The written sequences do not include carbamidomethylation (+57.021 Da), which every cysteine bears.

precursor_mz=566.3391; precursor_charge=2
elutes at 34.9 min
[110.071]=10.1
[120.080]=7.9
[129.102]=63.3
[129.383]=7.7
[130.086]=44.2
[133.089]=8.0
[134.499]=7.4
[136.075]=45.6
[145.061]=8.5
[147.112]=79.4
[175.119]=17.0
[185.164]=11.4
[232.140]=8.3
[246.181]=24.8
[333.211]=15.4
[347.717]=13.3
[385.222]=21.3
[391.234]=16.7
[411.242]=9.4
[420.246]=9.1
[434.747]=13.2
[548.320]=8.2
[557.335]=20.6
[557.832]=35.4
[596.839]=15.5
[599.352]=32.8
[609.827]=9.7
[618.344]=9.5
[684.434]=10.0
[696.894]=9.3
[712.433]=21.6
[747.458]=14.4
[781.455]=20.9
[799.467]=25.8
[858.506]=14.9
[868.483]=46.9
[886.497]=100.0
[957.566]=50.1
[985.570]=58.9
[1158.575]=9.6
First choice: RIDITLSSVK - 99%
Chemical formula: C49H90N14O16; Theoretical neutral mass: 1130.6659 Da; Precursor error: -2.0 ppm; Explained intensity: 79%; Bonds covered: 6 of 9; Protein: Galectin-3-binding protein (LGALS3BP, Q08380); Protein positions: 216-225; Precursor neutral mass: 1130.664 Da; Residues whose order the peaks leave open: R1-D3, I4-T5
Fragment ions:
| m/z | ion |
|---|---|
| 129.102 | y1-H2O |
| 130.086 | y1-NH3 |
| 147.112 | y1 |
| 246.181 | y2 |
| 333.211 | y3 |
| 347.717 | b6-H2O(2+) |
| 385.222 | b3 |
| 391.234 | b7-H2O(2+) |
| 420.246 | y4 |
| 434.747 | b8-H2O(2+) |
| 557.335 | precursor-H2O(2+) |
| 557.832 | precursor-NH3(2+) |
| 599.352 | b5 |
| 684.434 | a6 |
| 712.433 | b6 |
| 747.458 | y7 |
| 781.455 | b7-H2O |
| 799.467 | b7 |
| 858.506 | a8 |
| 868.483 | b8-H2O |
| 886.497 | b8 |
| 957.566 | y9-H2O |
| 985.570 | b9 |

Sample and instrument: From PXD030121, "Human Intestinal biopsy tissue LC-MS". This one is from Homo sapiens. Sample details: material: colon biopsy tissue; clinical group: severe ulcerative colitis; treatment: none (no infliximab history). Enzyme: trypsin. Note that the data were acquired on Orbitrap Exploris 480 with HCD fragmentation.